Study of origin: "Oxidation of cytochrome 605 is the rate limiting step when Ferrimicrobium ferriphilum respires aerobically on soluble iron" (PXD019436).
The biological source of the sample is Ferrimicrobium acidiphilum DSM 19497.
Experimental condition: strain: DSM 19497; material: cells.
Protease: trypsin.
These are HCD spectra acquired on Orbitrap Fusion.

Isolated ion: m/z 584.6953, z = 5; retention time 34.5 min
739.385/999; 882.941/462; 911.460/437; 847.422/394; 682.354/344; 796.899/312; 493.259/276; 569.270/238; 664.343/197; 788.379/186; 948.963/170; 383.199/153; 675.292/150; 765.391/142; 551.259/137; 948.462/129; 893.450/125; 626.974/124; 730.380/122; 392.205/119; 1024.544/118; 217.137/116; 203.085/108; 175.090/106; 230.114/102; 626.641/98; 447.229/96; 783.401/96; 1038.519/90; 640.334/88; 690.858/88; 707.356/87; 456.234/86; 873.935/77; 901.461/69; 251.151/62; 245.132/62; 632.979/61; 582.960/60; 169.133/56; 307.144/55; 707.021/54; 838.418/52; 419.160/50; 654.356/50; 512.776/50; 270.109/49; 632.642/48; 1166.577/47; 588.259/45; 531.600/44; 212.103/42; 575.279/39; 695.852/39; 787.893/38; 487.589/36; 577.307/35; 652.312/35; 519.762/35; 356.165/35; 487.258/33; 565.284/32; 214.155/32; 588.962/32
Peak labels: y2 +C(cam)K (307.144), y5 +SGH (588.259), y6 +S (675.292), y7 +L (788.379), y8 +L (901.461), y9 +H (1038.519), y9++ (519.762), y10 +Q (1166.577), y11++ +L (640.334), y12++ +T (690.858), y13++ +P (739.385), y13+++ (493.259), y14++ +D (796.899), y14+++ (531.600), y15++ +T (847.422), y15+++ (565.284), y16++ +A (882.941), y16+++ (588.962), y17++ +M (948.462), y17+++ (632.642), b2 +IH (251.151), b6 (569.270), b7 +I (682.354), b8 +T (783.401), b8++ (392.205), b9 +Q (911.460), b9++ (456.234), b10 +I (1024.544), b10++ (512.776), b13++ +MAT (664.343), y10-NH3++ (575.279), y13-H2O++ (730.380), y14-H2O++ (787.893), y15-H2O++ (838.418), y16-H2O++ (873.935), b6-H2O (551.259), b8-H2O (765.391), b8-H2O++ (383.199), b9-H2O (893.450), b9-H2O++ (447.229), a7 (654.356), int. MA-CO (175.090), int. MA (203.085), int. TQ-H2O (212.103), int. IM-CO (217.137), int. TQ (230.114), int. IM (245.132), int. MATD (419.160), int. PTLQH (577.307), y17+++ iso1 (632.979), y17++ iso1 (948.963)
Candidates, best first:
- IHSSGSITQIMATDPTLQHLLSSGHC(cam)K: 0.99
Monoisotopic mass: 2918.4379 Da
Explained intensity: 91%
Bond coverage: 19 of 26
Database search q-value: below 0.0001
From protein: Lipoprotein LpqB (FEAC_19450, A0A0D8FST7)